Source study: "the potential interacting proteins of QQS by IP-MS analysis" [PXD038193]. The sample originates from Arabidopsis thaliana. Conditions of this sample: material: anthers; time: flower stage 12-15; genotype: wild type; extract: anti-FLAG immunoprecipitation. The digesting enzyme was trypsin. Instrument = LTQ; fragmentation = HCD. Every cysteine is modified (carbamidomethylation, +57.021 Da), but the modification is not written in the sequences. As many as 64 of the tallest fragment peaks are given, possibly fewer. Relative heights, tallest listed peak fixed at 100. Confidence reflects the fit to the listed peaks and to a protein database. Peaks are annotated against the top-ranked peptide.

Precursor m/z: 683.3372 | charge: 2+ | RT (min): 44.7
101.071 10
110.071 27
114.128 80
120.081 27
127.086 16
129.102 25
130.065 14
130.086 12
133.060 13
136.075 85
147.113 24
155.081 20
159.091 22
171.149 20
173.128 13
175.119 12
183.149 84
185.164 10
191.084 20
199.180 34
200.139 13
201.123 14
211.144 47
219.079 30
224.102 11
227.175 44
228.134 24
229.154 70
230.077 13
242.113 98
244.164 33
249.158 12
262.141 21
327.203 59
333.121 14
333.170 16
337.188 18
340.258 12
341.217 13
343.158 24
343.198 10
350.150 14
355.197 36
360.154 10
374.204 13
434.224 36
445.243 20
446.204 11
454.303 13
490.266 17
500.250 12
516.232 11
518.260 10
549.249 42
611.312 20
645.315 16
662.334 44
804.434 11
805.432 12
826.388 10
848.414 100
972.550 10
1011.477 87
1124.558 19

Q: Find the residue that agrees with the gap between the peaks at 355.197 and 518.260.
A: Difference 163.063, in line with tyrosine (Y) (residue mass 163.063).

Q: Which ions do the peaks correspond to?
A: 147.113 is y1; 262.141 is y2; 434.224 is y4; 549.249 is y5; 662.334 is y6; 848.414 is y7; 1011.477 is y8; 1124.558 is y9; 611.312 is y10^2; 242.113 is b3; 355.197 is b4; 518.260 is b5; 129.102 is y1-H2O; 130.086 is y1-NH3; 224.102 is b3-H2O; 337.188 is b4-H2O; 500.250 is b5-H2O; 327.203 is a4; 490.266 is a5; 127.086 is internal GP-CO; 155.081 is internal GP; 183.149 is internal PL-CO; 211.144 is internal PL; 350.150 is internal YW; 374.204 is internal PLY; 136.075 is imm. Y; 159.091 is imm. W

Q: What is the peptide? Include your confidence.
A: SGPLYWIDTADK - confident, 99%

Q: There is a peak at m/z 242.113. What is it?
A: The annotation at m/z 242.113 is b3, which stands for the first 3 residues (SGP), charge 1+.

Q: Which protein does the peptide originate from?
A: Acetylornithine deacetylase (At4g17830, Q9C5C4), residues 191 to 202 (other genes whose proteins hold it: 2).

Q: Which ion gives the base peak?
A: m/z 848.414 is identified as y7, representing the last 7 residues (WIDTADK), charge 1+.